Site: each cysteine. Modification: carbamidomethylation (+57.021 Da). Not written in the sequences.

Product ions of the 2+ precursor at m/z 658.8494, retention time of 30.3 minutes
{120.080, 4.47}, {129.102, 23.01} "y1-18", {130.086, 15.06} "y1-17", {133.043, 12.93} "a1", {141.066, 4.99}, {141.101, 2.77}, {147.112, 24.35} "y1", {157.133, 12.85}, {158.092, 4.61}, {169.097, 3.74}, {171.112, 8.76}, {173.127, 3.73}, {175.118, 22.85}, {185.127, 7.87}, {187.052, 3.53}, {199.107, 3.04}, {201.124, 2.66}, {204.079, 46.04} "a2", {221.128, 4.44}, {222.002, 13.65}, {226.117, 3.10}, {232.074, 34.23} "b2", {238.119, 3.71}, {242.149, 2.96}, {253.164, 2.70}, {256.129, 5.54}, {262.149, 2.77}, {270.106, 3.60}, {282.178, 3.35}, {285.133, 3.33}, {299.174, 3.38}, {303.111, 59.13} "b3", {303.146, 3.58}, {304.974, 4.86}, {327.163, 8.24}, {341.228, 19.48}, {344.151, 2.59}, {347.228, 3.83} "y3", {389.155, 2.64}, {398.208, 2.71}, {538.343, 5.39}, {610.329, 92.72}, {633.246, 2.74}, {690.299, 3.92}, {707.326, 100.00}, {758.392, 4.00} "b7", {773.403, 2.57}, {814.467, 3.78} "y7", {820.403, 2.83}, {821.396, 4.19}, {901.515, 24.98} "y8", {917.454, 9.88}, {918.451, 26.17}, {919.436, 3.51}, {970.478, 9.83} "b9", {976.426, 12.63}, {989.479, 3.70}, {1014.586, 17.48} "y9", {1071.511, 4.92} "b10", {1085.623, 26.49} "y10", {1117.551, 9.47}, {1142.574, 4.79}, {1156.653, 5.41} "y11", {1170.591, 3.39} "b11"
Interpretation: CAALSVRPDTVK
Probability correct: 0.99
Modified residues: only the fixed ones | Elemental formula: C55H97N17O18S | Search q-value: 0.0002 | Source protein: Tyrosine-protein phosphatase non-receptor type 23 (Ptpn23, Q6PB44) | Taxon: Mus musculus | Order not shown by the fragments: V6-R7, P8-D9

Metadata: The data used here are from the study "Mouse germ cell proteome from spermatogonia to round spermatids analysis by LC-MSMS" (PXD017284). This one is from Mus musculus. Sample details: material: male germ cells; fraction: fraction 3. Peptides were generated by digestion with trypsin. Instrument = Q Exactive HF; fragmentation = HCD.